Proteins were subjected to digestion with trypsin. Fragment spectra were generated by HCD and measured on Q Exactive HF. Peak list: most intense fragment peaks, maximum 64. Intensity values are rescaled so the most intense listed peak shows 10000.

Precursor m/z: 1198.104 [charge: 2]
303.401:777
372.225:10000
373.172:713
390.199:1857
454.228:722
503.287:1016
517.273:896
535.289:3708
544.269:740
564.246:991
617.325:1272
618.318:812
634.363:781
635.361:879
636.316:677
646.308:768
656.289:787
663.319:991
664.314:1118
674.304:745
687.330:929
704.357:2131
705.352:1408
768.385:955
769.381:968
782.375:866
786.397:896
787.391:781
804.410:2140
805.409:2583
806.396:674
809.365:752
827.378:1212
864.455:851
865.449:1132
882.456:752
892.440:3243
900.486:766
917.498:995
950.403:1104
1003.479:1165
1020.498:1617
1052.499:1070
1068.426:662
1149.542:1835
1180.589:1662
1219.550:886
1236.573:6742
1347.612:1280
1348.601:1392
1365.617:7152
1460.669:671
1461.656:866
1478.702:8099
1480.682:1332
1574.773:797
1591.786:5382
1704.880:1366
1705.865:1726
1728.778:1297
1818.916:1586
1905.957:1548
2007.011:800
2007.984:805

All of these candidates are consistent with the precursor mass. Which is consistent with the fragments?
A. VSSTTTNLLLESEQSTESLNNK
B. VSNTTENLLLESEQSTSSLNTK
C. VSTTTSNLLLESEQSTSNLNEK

C, peptide VSTTTSNLLLESEQSTSNLNEK. Matched b and y ions by option: 13 for A, 1 for B and 17 for C.

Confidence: high, 99%
Explained peaks: 390.199 y3 +NEK, 503.287 y4 +L, 617.325 y5 +N, 704.357 y6 +S, 805.409 y7 +T, 892.440 y8 +S, 1020.498 y9 +Q, 1149.542 y10 +E, 1236.573 y11 +S, 1365.617 y12 +E, 1478.702 y13 +L, 1591.786 y14 +L, 1704.880 y15 +L, 1818.916 y16 +N, 1905.957 y17 +S, 804.410 b8, 917.498 b9 +L, 373.172 y3-NH3, 687.330 y6-NH3, 1003.479 y9-NH3, 1219.550 y11-NH3, 1347.612 y12-H2O, 1348.601 y12-NH3, 1574.773 y14-NH3, 674.304 b7-NH3, 786.397 b8-H2O, 787.391 b8-NH3